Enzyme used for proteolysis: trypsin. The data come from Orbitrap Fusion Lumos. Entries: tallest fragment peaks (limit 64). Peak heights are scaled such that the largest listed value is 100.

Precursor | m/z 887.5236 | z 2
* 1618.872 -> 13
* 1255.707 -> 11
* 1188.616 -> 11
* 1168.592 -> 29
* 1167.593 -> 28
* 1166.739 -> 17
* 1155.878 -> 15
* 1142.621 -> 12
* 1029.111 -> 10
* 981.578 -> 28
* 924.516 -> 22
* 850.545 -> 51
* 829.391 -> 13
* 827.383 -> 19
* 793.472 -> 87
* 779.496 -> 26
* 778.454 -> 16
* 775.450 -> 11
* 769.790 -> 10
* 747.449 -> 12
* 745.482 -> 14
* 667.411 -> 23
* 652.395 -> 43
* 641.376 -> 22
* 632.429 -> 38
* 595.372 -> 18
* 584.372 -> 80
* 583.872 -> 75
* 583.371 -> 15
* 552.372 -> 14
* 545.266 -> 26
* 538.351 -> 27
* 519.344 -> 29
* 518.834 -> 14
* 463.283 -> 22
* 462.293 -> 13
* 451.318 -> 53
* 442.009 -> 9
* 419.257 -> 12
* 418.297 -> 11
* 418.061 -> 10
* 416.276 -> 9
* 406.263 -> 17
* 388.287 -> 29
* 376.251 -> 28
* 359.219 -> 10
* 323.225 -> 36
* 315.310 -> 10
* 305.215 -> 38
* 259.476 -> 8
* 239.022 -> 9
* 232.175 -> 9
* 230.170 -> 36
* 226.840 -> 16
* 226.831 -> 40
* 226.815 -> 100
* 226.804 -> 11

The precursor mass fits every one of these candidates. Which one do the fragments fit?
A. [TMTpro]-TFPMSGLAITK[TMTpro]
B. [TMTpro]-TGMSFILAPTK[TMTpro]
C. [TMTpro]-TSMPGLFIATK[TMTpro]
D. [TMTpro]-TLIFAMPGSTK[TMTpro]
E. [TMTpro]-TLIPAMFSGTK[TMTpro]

Answer: D, [TMTpro]-TLIFAMPGSTK[TMTpro]. Per candidate, the matched b and y ions number 3 for A, 4 for B, 4 for C, 12 for D and 7 for E.

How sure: 99%
Explained peaks: 305.215 intact tag | 406.263 b1+ | 451.318 y1+ | 519.344 b2+ | 552.372 y2+ | 632.429 b3+ | 775.450 y5-H2O+ | 779.496 b4+ | 793.472 y5+ | 850.545 b5+ | 924.516 y6+ | 981.578 b6+ | 1142.621 y8+ | 1255.707 y9+